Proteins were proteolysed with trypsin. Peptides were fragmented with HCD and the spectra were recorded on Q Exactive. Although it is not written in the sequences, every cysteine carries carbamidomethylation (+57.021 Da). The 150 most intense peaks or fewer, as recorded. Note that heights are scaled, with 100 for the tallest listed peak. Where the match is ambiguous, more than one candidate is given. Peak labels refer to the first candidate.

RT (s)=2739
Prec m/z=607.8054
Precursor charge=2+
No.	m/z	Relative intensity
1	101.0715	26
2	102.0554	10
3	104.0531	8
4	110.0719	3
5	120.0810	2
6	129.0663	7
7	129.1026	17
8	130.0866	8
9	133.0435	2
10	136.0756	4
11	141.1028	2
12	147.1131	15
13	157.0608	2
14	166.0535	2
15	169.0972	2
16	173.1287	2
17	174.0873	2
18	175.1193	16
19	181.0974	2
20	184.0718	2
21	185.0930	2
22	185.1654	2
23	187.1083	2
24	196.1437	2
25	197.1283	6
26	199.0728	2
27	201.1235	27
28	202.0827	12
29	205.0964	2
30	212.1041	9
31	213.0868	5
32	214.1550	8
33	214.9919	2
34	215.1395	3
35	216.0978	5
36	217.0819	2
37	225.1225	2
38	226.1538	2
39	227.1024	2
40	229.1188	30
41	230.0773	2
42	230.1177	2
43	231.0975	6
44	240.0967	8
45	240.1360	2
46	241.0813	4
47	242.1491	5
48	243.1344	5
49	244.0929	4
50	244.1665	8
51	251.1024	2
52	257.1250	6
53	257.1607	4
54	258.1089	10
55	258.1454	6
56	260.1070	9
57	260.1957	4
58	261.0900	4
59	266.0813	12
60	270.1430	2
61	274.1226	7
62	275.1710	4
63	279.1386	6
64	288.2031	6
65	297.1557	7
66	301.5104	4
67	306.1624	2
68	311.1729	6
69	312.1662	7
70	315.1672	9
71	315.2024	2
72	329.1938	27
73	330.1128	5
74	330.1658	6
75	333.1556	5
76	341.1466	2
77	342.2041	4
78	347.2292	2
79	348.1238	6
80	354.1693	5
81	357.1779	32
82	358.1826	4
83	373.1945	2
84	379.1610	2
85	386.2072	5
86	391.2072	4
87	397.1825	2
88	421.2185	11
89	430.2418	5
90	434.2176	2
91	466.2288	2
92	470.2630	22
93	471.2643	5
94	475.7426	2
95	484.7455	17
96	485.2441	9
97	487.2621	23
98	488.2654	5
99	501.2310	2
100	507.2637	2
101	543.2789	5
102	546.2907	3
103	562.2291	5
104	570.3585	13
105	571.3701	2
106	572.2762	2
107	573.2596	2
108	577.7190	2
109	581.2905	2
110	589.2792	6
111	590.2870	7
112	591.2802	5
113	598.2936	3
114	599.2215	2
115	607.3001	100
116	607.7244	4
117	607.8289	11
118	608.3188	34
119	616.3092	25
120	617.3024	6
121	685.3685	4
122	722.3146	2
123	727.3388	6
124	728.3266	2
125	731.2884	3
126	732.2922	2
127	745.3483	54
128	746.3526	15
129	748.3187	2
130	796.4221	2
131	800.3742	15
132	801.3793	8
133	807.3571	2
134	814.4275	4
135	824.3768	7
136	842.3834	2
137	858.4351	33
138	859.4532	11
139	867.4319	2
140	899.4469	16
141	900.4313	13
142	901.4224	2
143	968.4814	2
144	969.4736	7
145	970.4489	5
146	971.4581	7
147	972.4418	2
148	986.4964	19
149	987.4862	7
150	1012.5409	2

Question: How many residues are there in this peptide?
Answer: 11 residues.

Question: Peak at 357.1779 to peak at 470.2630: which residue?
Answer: The step is 113.0851; leucine or isoleucine (L/I) has residue mass 113.0841 and matches it.

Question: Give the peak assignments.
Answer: 101.0715 is Imm-Q; 102.0554 is Imm-E; 175.1193 is y1; 201.1235 is a2; 214.1550 is internal QI-CO; 215.1395 is internal IE-CO; 225.1225 is internal IE-H2O; 229.1188 is b2; 240.0967 is internal EQ-H2O; 242.1491 is internal QI; 243.1344 is internal IE; 258.1089 is internal EQ; 312.1662 is y3-NH3; 329.1938 is y3; 357.1779 is b3; 358.1826 is b3 M+1; 430.2418 is y4; 470.2630 is b4; 471.2643 is b4 M+1; 484.7455 is y9-H2O(2+); 485.2441 is y9-H2O(2+) M+1; 487.2621 is y5; 488.2654 is y5 M+1; 581.2905 is b5-H2O; 598.2936 is y6-H2O; 616.3092 is y6; 727.3388 is y7-H2O; 728.3266 is y7-NH3; 745.3483 is y7; 746.3526 is y7 M+1; 858.4351 is y8; 968.4814 is y9-H2O; 969.4736 is y9-NH3; 986.4964 is y9

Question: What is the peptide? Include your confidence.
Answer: VEQIEEGTPGR (confidence 0.99)

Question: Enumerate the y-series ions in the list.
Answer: y1, y3, y4, y5, y6, y7, y8 and y9.

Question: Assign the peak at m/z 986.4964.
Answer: Ion: y9. m/z: 986.4964. Corresponds to the last 9 residues (QIEEGTPGR), charge 1+.

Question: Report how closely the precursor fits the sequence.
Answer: The expected m/z is 607.8042, making the error +1.9 ppm.

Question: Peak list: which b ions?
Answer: b2, b3 and b4.